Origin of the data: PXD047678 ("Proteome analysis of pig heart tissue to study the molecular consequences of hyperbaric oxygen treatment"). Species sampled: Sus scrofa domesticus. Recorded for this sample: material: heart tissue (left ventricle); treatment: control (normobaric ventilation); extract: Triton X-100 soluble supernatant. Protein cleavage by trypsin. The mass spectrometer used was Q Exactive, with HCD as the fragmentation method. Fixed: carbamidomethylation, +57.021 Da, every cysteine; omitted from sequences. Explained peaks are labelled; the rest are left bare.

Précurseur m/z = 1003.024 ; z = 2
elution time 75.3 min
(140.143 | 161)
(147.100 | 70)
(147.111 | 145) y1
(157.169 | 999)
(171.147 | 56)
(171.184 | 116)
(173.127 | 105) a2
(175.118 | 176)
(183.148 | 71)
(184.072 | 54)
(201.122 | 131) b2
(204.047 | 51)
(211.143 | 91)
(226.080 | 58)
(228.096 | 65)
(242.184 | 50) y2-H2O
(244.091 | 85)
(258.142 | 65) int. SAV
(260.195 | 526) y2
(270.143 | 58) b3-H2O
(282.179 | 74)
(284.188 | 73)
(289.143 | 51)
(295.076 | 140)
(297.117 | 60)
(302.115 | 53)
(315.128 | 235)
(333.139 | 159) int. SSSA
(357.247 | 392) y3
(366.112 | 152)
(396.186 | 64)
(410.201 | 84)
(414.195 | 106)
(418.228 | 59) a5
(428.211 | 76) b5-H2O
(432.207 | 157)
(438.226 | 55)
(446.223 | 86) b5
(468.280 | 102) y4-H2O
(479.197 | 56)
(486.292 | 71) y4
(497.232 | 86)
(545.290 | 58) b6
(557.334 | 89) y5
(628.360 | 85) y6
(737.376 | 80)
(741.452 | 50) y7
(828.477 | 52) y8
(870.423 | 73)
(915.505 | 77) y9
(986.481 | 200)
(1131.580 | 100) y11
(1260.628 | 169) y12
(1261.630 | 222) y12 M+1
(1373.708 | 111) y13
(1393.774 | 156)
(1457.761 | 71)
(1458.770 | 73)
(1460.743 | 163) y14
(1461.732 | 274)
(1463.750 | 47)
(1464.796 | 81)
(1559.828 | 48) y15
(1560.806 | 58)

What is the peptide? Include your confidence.
ISSSAVSIEESSSLAAEPLK
Estimated probability: 99%